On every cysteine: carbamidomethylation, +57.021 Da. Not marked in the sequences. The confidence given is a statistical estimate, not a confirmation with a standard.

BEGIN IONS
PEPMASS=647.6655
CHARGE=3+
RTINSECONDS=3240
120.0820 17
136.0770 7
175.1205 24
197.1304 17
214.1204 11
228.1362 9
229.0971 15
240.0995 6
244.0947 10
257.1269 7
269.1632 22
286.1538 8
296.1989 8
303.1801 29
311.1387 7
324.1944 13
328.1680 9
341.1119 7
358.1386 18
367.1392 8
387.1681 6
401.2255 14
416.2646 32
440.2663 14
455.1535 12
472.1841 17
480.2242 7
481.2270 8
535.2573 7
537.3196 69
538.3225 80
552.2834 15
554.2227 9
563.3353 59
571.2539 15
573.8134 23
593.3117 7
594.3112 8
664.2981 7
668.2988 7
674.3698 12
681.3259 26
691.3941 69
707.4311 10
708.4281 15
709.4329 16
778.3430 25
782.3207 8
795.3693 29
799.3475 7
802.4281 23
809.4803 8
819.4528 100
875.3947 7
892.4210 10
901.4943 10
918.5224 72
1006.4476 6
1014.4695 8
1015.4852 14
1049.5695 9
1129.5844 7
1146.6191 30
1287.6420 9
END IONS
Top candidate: (pyro)-QIVNNENPMVQQFIQR 99%
Elemental formula: C84H133N25O26S | Precursor mass error: +8.9 ppm | Share of listed intensity explained: 65% | Taxon: Homo sapiens | Measured neutral mass: 1939.975 Da | Order taken from the database: Q1-V3
Fragment matches: 819.4528: y6+ | 918.5224: y7+ | 691.3941: y5+ | 563.3353: y4+ | 416.2646: y3+ | 1146.6191: y9+ | 303.1801: y2+ | 795.3693: b7+ | 681.3259: b6+ | 778.3430: b7-NH3+ | 175.1205: y1+ | 802.4281: y6-NH3+ | 573.8134: y9++ | 358.1386: int. NNE | 472.1841: int. NNEN | 120.0820: imm F | 197.1304: a2+ | 229.0971: int. NN | 552.2834: b5+ | 324.1944: b3+ | 674.3698: y5-NH3+ | 214.1204: int. VN | 244.0947: int. NE | 892.4210: b8+ | 901.4943: y7-NH3+ | 228.1362: int. VQ | 1049.5695: y8+ | 296.1989: a3+ | 286.1538: y2-NH3+ | 535.2573: b5-NH3+ | 664.2981: b6-NH3+ | 875.3947: b8-NH3+ | 1129.5844: y9-NH3+ | 257.1269: int. QQ | 1006.4476: b9-NH3+

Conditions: Sample organism: Homo sapiens. Frag. method: HCD.